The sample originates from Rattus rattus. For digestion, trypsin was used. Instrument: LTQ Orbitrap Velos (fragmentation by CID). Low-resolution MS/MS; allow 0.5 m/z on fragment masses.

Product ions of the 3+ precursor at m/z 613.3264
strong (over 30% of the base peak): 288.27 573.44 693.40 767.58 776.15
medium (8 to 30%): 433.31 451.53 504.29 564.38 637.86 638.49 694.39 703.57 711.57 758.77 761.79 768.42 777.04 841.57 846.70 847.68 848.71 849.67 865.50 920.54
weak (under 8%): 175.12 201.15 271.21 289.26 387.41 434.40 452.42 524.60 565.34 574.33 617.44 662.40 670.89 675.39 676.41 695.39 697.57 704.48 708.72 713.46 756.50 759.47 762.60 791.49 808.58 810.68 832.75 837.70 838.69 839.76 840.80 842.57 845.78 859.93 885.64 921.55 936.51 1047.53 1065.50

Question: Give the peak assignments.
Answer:
175.12 → y1 +R
288.27 → y2 +L
564.38 → y4 +FE
693.40 → y5 +E
865.50 → y7 +GD
936.51 → y8 +A
1065.50 → y9 +E
703.57 → y12^2+ +ALR
504.29 → b2 +[iTRAQ8plex]-QA
617.44 → b3 +L
387.41 → b4^2+ +R
573.44 → b8^2+
637.86 → b9^2+ +E
711.57 → b10^2+ +F
776.15 → b11^2+ +E
271.21 → y2-17
675.39 → y5-18
1047.53 → y9-18
756.50 → b4-17
885.64 → b5-17
433.31 → b1 or y7^2+
565.34 → y4 iso1
694.39 → y5 iso1

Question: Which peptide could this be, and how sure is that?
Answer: [iTRAQ8plex]-QALREAGDEFELR, high, 99%

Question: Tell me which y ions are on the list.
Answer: y1, y2, y4, y5, y7, y8, y9 and y12.